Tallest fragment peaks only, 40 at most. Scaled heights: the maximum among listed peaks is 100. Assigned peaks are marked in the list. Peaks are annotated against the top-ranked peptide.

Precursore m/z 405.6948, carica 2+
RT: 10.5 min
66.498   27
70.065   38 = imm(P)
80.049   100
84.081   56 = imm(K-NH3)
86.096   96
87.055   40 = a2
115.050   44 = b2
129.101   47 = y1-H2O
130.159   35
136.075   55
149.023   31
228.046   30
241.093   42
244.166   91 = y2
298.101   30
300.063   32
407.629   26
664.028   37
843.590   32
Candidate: GGGM[Oxidation]TFPK (prob. 0.90)
Formula: C35H55N9O11S; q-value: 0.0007; Observed mass: 809.375 Da

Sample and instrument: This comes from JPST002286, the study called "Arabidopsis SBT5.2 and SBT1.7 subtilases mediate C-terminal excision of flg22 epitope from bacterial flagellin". The proteins were cleaved with trypsin. Measured on Q Exactive (HCD).